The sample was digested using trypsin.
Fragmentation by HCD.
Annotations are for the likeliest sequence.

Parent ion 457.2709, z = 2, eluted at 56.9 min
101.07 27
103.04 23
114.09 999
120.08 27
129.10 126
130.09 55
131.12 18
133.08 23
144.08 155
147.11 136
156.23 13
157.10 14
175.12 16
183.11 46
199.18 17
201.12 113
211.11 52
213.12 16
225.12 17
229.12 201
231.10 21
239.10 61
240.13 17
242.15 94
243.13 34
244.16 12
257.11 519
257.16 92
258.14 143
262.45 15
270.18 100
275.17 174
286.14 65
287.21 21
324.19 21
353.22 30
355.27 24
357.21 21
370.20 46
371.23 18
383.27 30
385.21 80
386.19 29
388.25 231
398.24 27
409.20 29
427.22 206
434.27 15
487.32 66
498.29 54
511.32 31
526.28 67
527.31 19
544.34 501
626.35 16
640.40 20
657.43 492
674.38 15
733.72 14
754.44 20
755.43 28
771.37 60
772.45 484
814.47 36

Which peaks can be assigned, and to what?
y1 (147.11), y2 (275.17), y3 (388.25), y4 (487.32), y4++ (244.16), y5 (544.34), y6 (657.43), y7 (772.45), b2 (257.11), b3 (370.20), b4 (427.22), b5 (526.28), y1-H2O (129.10), y1-NH3 (130.09), y2-H2O (257.16), y2-NH3 (258.14), y3-NH3 (371.23), y5-NH3 (527.31), y6-NH3 (640.40), y7-H2O (754.44), y7-NH3 (755.43), b2-H2O (239.10), b4-H2O (409.20), a1 (114.09), a2 (229.12), a5 (498.29), internal GV (157.10), internal LQ (242.15), internal LGV (270.18), internal DLG (286.14), internal LGVL (383.27), internal DLGV (385.21), internal GVLQ (398.24), Q immonium (101.07)

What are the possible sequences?
[Acetyl]-VDLGVLQK (99%)

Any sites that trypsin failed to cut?
No, none.

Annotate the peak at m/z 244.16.
m/z 244.16 represents y4++, namely the last 4 residues (VLQK), charge 2+.